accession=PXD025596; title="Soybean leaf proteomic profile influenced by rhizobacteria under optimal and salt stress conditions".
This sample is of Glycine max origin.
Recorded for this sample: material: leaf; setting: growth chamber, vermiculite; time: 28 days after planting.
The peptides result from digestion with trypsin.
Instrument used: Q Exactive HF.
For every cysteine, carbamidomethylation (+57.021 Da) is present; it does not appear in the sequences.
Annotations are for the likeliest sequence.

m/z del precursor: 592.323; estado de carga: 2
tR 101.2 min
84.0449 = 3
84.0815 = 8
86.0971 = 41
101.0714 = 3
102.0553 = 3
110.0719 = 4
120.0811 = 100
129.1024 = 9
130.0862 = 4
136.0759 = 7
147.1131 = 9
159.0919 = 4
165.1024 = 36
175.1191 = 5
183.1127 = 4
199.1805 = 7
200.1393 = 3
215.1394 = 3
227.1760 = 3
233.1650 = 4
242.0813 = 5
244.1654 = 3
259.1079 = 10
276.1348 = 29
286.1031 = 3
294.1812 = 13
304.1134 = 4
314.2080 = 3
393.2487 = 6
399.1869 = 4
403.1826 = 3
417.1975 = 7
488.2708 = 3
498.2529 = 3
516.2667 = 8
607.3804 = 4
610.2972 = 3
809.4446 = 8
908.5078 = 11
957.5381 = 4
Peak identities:
y1+ +K 147.1131
y2+ +F 294.1812
y3+ +V 393.2487
y5+ +TL 607.3804
y7+ +SD 809.4446
y8+ +V 908.5078
b2+ +FQ 276.1348
y1-H2O+ 129.1024
y1-NH3+ 130.0862
b2-NH3+ 259.1079
int. TL 215.1394
int. SDT-H2O 286.1031
int. SDT 304.1134
int. TLV 314.2080
int. VSDT 403.1826
int. SDTL 417.1975
imm Q-NH3 84.0449
imm K-NH3 84.0815
imm L/I 86.0971
imm Q 101.0714
imm F 120.0811
Top hit: FQVSDTLVFK
ID confidence: confident, 99%
PTMs: none
Calculated mass: 1182.6285 Da
Explained intensity: 71%